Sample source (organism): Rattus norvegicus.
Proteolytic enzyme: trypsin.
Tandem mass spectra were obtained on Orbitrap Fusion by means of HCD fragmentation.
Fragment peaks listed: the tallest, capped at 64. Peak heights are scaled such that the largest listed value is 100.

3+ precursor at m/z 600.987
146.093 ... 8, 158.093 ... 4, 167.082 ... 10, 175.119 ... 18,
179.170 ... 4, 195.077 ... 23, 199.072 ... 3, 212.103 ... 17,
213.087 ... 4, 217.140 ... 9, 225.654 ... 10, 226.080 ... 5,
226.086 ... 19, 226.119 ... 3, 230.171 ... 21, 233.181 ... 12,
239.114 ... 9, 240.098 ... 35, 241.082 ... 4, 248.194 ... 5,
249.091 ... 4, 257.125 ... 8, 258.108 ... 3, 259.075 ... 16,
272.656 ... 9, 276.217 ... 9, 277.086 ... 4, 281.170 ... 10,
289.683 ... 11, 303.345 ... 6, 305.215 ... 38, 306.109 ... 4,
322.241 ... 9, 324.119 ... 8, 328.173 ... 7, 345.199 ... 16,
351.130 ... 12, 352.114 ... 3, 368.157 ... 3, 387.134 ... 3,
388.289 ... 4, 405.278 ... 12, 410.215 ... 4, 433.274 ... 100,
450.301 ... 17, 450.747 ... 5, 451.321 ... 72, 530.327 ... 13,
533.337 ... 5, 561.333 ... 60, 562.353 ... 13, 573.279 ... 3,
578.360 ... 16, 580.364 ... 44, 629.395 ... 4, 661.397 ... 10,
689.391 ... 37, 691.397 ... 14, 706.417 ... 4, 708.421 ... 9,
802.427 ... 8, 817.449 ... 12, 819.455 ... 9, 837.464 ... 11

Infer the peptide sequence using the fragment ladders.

Given a precursor m/z of 600.987 and a charge of 3+, the neutral mass equals 1799.939 Da.

Start at 19.018 (water plus a proton) and follow the y series from the C-terminus:
y1 451.321: +432.303 = K(+304.21)
y2 580.364: +129.043 = E
y3 708.421: +128.057 = Q
y4 837.464: +129.043 = E
Whole peptide (MH+) minus the last y ion: 963.48 = an unassigned stretch

b series, reading in from the N-terminus, initial value a proton (1.007):
b1 433.274: +432.267 = Q with the terminal +304.21
b2 561.333: +128.059 = Q
b3 689.391: +128.058 = Q
b4 817.449: +128.058 = Q

From b 817.449, y 837.464 and the neutral mass: 147.04 = M(+15.99)

Matched to (tmtpro)-QQQQM(ox)EQEK(tmtpro), 1799.933 Da calc.

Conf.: 99%
Labelled peaks: 451.321 = y1 +K(tmtpro); 580.364 = y2 +E; 708.421 = y3 +Q; 837.464 = y4 +E; 433.274 = b1 +(tmtpro)-Q; 561.333 = b2 +Q; 689.391 = b3 +Q; 817.449 = b4 +Q; 562.353 = y2-H2O; 691.397 = y3-NH3; 819.455 = y4-H2O; 405.278 = a1; 533.337 = a2; 661.397 = a3; 240.098 = int EQ-H2O; 249.091 = int M(ox)E-CO; 257.125 = int QQ; 258.108 = int EQ; 259.075 = int M(ox)E-H2O; 277.086 = int M(ox)E; 305.215 = whole tag